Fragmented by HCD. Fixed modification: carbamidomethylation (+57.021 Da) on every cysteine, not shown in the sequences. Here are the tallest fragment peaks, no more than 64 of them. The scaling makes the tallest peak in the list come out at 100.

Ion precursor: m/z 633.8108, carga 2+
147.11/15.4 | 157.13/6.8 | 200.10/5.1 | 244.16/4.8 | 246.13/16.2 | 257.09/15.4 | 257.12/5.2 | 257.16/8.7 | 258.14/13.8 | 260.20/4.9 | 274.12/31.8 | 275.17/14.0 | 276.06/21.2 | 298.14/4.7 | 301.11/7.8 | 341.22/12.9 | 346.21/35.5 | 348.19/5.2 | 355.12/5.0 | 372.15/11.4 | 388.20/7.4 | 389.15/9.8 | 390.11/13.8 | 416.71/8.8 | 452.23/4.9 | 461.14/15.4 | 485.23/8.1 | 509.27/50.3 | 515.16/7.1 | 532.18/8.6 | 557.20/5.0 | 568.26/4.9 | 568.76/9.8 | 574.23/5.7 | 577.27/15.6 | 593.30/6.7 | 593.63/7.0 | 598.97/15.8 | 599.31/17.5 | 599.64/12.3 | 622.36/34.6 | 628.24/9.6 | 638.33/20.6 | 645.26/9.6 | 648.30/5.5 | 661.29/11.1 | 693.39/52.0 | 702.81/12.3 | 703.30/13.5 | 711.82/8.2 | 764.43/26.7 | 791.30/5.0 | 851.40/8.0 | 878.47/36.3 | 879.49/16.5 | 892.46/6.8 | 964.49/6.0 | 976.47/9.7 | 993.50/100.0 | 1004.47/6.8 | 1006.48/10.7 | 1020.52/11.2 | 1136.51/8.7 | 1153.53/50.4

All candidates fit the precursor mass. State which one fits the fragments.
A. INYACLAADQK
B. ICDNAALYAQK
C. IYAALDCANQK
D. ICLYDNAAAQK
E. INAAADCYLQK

ICDNAALYAQK (B).

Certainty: 0.99
Marked peaks: 147.11: y1, 275.17: y2, 346.21: y3, 509.27: y4, 622.36: y5, 693.39: y6, 764.43: y7, 878.47: y8, 993.50: y9, 1153.53: y10, 577.27: y10(2+), 274.12: b2, 389.15: b3, 574.23: b5, 645.26: b6, 257.16: y2-H2O, 258.14: y2-NH3, 976.47: y9-NH3, 1136.51: y10-NH3, 568.26: y10-H2O(2+), 568.76: y10-NH3(2+), 557.20: b5-NH3, 628.24: b6-NH3, 246.13: a2, 200.10: internal AQ, 257.12: internal NAA, 276.06: internal CD, 301.11: internal DNA, 348.19: internal ALY, 372.15: internal DNAA, 390.11: internal CDN, 461.14: internal CDNA